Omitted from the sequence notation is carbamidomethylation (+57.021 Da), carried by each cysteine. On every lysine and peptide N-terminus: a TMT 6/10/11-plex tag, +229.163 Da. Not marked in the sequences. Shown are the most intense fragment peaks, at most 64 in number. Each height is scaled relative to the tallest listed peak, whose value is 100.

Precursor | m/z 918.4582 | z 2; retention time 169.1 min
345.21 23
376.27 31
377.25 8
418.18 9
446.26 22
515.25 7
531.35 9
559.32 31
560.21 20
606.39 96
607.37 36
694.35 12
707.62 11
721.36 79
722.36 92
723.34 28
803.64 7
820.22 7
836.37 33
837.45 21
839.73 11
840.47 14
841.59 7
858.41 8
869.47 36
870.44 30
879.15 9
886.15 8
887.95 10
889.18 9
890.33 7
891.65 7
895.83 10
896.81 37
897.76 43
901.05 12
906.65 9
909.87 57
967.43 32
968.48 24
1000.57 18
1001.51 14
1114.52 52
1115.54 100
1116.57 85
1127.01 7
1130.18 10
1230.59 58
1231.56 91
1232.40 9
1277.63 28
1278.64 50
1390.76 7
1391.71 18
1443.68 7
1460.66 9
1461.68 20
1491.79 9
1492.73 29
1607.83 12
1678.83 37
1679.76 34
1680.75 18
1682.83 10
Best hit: DTLYFMDDTEK (high, 99%)
Modified residues: only the fixed ones | Molecular formula: C76[13C]8H128N14[15N]2O27S | Monoisotopic mass: 1834.9065 Da | Share of listed intensity explained: 63% | Backbone bonds with an ion: 9 of 10 | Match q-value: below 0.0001 | Organism: Rattus norvegicus | Observed mass: 1834.902 Da
Identified fragments:
m/z 376.27: y1
m/z 606.39: y3
m/z 721.36: y4
m/z 836.37: y5
m/z 967.43: y6
m/z 1114.52: y7
m/z 1277.63: y8
m/z 1390.76: y9
m/z 1491.79: y10
m/z 345.21: b1
m/z 446.26: b2
m/z 559.32: b3
m/z 722.36: b4
m/z 869.47: b5
m/z 1000.57: b6
m/z 1115.54: b7
m/z 1230.59: b8
m/z 1460.66: b10
m/z 1443.68: b10-NH3
m/z 418.18: a2
m/z 531.35: a3
m/z 694.35: a4
m/z 909.87: p-H2O++
m/z 377.25: y1 iso1
m/z 607.37: y3 iso1
m/z 723.34: b4 iso1
m/z 837.45: y5 iso1
m/z 968.48: y6 iso1
m/z 1001.51: b6 iso1
m/z 1116.57: b7 iso1

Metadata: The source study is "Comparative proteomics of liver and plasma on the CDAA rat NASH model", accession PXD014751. The origin of the sample is Rattus norvegicus. Sample conditions: strain: Han Wistar (RjHan:WI); time: 12 weeks on diet; diet: CDAA and CSAA animals mixed in one TMT plex. The protein sample was treated with trypsin for digestion. Recorded with CID fragmentation (instrument: Orbitrap Fusion Lumos). MS2 resolution: low (0.5 m/z tolerance).